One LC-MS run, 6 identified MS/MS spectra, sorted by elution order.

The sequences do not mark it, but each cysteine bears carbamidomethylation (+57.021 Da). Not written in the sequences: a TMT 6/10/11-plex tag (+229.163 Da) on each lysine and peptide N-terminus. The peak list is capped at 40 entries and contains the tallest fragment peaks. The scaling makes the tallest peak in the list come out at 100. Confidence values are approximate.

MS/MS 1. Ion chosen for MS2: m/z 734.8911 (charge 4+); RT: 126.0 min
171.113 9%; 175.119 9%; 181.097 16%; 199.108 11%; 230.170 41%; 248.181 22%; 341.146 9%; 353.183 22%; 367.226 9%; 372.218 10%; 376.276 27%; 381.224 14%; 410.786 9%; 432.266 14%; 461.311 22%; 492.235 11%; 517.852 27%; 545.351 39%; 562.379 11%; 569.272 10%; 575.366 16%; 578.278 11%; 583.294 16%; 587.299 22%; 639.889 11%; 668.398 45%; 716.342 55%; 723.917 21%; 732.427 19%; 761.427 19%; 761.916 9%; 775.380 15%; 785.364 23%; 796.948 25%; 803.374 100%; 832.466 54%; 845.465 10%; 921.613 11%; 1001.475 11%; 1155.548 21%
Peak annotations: 376.276 y1 +K | 410.786 y3++ +SK | 921.613 y4 +T | 461.311 y4++ | 517.852 y5++ +I | 575.366 y6++ +D | 639.889 y7++ +E | 668.398 y8++ +G | 732.427 y9++ +Q | 796.948 y10++ +E | 832.466 y11++ +A | 587.299 b3 +NNE | 716.342 b4 +E | 803.374 b5 +S | 1001.475 b7 +PT | 723.917 y9-NH3++ | 785.364 b5-H2O | 1155.548 b9-H2O | 775.380 a5 | 171.113 internal VA | 181.097 internal PT-H2O | 199.108 internal PT | 230.170 intact tag
Suggested sequence: NNEESPTATVAEQGEDITSKK isolated at M+1
Estimated confidence: very high
Also possible: none
Modified residues: only the fixed ones | Calculated monoisotopic mass: 2934.5391 Da | Matched intensity: 71% | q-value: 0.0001 | Species: Homo sapiens

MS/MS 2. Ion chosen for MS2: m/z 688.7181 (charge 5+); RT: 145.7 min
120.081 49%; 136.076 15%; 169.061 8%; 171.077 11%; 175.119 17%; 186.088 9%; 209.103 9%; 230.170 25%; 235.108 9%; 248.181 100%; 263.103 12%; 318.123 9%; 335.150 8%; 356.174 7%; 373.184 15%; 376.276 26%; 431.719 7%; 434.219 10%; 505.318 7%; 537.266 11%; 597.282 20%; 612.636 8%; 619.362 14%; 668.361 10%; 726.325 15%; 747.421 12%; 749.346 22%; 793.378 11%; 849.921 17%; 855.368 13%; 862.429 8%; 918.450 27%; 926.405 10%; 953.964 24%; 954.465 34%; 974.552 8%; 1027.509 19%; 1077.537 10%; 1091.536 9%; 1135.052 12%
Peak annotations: 175.119 y1 +R | 335.150 y2 +C | 434.219 y3 +V | 597.282 y4 +Y | 726.325 y5 +E | 855.368 y6 +E | 926.405 y7 +A | 862.429 b6 | 318.123 y2-NH3 | 356.174 internal FAH | 120.081 Imm-F | 136.076 Imm-Y | 230.170 intact tag
Suggested sequence: VGQSM[Oxidation]NMGSDFDVFAHITNNTAEEYVCR isolated at M+2
Estimated confidence: high
Also possible: none
Modified residues: oxidation on M5 | Calculated monoisotopic mass: 3436.5325 Da | Matched intensity: 31% | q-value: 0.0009 | Species: Homo sapiens

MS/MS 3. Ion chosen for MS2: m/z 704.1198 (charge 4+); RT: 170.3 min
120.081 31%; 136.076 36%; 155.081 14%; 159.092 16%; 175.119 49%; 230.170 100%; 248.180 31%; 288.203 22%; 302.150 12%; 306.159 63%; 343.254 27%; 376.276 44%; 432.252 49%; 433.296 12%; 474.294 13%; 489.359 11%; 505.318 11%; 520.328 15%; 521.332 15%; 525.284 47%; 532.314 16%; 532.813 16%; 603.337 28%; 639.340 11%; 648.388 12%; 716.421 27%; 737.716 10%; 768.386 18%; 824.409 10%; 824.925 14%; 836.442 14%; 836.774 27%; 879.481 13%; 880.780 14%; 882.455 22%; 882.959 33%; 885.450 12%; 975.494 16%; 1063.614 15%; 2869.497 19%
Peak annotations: 175.119 y1 +R | 306.159 y2 +M | 432.252 y5++ +KAE | 525.284 y7++ +AD | 639.340 y9++ +LD | 768.386 y11++ +EE | 824.925 y12++ +L | 343.254 b1 +L | 474.294 b2 +M | 603.337 b3 +E | 716.421 b4 +L | 879.481 b5 +Y | 882.455 b12++ | 975.494 b14++ +AD | 836.442 b17+++ +KAE | 136.076 Imm-Y | 230.170 intact tag | 836.774 b17+++ M+1 | 882.959 b12++ M+1
Suggested sequence: LMELYERLEELDADKAEMR isolated at M+1
Estimated confidence: very high
Also possible: none
Modified residues: only the fixed ones | Calculated monoisotopic mass: 2811.4552 Da | Matched intensity: 63% | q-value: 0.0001 | Species: Homo sapiens

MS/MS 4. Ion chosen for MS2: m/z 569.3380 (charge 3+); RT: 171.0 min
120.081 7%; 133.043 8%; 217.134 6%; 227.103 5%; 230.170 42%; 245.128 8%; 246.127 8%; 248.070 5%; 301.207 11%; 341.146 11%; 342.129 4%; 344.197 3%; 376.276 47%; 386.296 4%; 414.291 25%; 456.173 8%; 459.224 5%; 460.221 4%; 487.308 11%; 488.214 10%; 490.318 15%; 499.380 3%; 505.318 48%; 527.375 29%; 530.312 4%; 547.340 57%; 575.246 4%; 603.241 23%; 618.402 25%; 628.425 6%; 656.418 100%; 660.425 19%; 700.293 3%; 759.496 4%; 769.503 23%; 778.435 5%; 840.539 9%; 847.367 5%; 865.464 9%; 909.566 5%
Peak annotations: 376.276 y1 +K | 505.318 y2 +E | 618.402 y3 +L | 778.435 y4 +C | 865.464 y5 +S | 301.207 b1 +A | 414.291 b2 +L | 527.375 b3 +L | 656.418 b4 +E | 769.503 b5 +I | 840.539 b6 +A | 487.308 y2-H2O | 909.566 b7-H2O | 386.296 a2 | 499.380 a3 | 628.425 a4 | 248.070 internal SC | 133.043 Imm-C(cam) | 230.170 intact tag
Suggested sequence: ALLEIASCLEK isolated at M+1
Estimated confidence: very high
Also possible: none
Modified residues: only the fixed ones | Calculated monoisotopic mass: 1703.9897 Da | Matched intensity: 66% | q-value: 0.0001 | Species: Homo sapiens

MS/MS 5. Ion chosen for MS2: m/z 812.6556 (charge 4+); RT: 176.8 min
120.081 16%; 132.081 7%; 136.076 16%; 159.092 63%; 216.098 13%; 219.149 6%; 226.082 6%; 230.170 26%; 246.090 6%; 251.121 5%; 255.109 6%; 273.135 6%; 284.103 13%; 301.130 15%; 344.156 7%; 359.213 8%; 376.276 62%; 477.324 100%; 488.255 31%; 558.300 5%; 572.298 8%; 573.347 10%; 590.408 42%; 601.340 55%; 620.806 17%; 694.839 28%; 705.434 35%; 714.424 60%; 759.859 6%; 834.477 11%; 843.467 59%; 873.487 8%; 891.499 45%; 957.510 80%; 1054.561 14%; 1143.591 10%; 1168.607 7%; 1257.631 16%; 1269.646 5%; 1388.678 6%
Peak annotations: 376.276 y1 +K | 477.324 y2 +T | 590.408 y3 +L | 705.434 y4 +D | 834.477 y5 +E | 891.499 y6 +G | 1054.561 y7 +Y | 1168.607 y8 +N | 1269.646 y9 +T | 359.213 b1 +E | 488.255 b2 +E | 601.340 b3 +I | 714.424 b4 +L | 843.467 b5 +E | 957.510 b6 +N | 1143.591 b7 +W | 1257.631 b8 +N | 1388.678 b9 +M | 873.487 y6-H2O | 573.347 a3 | 216.098 internal SQ | 246.090 internal NM | 273.135 internal NW-CO | 301.130 internal NW | 344.156 internal GSQA | 120.081 Imm-F | 136.076 Imm-Y | 159.092 Imm-W | 230.170 intact tag
Suggested sequence: EEILENWNMFVGSQATNYGEDLTK isolated at M+1
Estimated confidence: very high
Also possible: none
Modified residues: only the fixed ones | Calculated monoisotopic mass: 3245.5956 Da | Matched intensity: 89% | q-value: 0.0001 | Species: Homo sapiens

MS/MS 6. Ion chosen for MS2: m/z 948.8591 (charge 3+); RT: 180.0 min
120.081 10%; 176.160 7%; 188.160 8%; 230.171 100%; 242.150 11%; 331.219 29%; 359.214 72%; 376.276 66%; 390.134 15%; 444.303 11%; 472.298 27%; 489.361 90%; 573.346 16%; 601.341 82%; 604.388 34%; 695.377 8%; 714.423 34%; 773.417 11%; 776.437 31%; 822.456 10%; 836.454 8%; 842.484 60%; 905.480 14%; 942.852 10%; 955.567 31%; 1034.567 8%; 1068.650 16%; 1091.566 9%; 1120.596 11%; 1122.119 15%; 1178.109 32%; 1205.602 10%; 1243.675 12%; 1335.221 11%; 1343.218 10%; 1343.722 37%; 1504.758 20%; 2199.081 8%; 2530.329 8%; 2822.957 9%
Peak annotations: 376.276 y1 +K | 489.361 y2 +I | 604.388 y3 +D | 776.437 y5 +GD | 905.480 y6 +E | 1091.566 y7 +W | 1205.602 y8 +N | 773.417 y11++ +AIR | 1122.119 y17++ | 359.214 b1 +E | 472.298 b2 +L | 601.341 b3 +E | 714.423 b4 +L | 842.484 b5 +Q | 955.567 b6 +I | 1068.650 b7 +L | 1034.567 b15++ | 1120.596 b17++ +GD | 1178.109 b18++ +D | 331.219 a1 | 444.303 a2 | 573.346 a3 | 942.852 prec-NH3+++ | 242.150 internal LQ | 230.171 intact tag
Suggested sequence: ELELQILTEAIRNWEGDDIK isolated at M+1
Estimated confidence: very high
Also possible: none
Modified residues: only the fixed ones | Calculated monoisotopic mass: 2842.5482 Da | Matched intensity: 82% | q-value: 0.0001 | Species: Homo sapiens

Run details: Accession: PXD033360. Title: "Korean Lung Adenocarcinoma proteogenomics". Taxon: Homo sapiens. Sample conditions: material: lung tissue; clinical group: never-smoker lung adenocarcinoma without EGFR or ALK alteration; extract: tryptic peptides, high-pH reversed-phase fraction, global proteome; fraction: 19. The proteins were cleaved with trypsin. The fragmentation method was HCD, and the measurements were made on Q Exactive.